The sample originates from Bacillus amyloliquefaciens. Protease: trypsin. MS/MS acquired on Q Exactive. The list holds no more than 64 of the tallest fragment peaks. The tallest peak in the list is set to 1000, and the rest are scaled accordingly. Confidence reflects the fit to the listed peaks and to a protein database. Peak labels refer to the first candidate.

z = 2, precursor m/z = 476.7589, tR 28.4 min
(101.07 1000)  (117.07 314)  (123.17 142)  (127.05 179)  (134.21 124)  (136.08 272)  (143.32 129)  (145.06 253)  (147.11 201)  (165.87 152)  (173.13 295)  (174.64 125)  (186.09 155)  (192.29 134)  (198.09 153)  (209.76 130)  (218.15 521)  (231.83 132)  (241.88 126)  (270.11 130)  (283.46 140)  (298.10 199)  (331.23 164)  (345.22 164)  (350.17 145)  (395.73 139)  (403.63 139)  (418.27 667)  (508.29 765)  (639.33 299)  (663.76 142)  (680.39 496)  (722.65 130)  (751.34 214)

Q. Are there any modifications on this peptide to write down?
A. No, there is none to report.

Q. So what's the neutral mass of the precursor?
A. The calculation (m/z − 1.00728) × 2 returns 951.503 Da.

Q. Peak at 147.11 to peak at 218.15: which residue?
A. Observed difference: 71.04. Matching residue: alanine (A). Residue mass: 71.04.

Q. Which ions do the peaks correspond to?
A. [(147.11, "y1 +K"), (218.15, "y2 +A"), (331.23, "y3 +I"), (418.27, "y4 +S"), (680.39, "y6 +YV"), (145.06, "b2 +GS"), (395.73, "y7-18^2+"), (127.05, "b2-18"), (117.07, "a2"), (350.17, "internal-YVS"), (101.07, "imm Q"), (136.08, "imm Y")]

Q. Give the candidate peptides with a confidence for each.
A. GSQYVSIAK
Match confidence: high, 99%
Not ruled out: none in contention

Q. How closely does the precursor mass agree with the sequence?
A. Since the calculated m/z is 476.7585, the error works out to +0.7 ppm.

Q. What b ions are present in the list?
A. b2.